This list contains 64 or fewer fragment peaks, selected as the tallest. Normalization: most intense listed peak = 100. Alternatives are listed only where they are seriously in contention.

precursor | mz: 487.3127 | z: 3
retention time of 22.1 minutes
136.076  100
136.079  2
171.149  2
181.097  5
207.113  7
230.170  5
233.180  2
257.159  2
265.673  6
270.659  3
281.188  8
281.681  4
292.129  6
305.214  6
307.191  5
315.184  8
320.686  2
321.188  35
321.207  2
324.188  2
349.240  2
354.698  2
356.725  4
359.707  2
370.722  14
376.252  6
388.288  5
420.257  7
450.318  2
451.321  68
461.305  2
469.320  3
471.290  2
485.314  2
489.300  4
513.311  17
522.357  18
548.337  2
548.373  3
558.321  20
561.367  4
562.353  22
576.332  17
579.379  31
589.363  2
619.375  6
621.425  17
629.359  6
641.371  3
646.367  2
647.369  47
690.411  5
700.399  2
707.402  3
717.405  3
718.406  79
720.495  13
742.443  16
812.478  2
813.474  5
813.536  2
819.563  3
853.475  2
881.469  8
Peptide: [+304.2071]-AHQVVVAK[+304.2071]
Confidence in the match: 99%
Chemical formula: C54[13C]14H116N14[15N]4O16
Explained intensity: 30%
Bond coverage: 7 of 7
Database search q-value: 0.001
Source protein: WD repeat-containing protein 1 (Wdr1, O88342)
Protein positions: 58-65
Protein's organism: Mus musculus
Precursor neutral mass: 1458.916 Da
What each peak is: [(257.16, "b2++"), (305.21, "whole tag"), (321.19, "b3++"), (370.72, "b4++"), (376.25, "b1"), (420.26, "b5++"), (451.32, "y1"), (485.31, "a2"), (513.31, "b2"), (522.36, "y2"), (621.43, "y3"), (641.37, "b3"), (720.50, "y4"), (819.56, "y5")]

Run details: The sample was sourced from Mus musculus. Conditions of this sample: extract: streptavidin-enriched biotinylated proteins; fraction: fraction 8. Digestion of the proteins employed trypsin. Fragmented using HCD.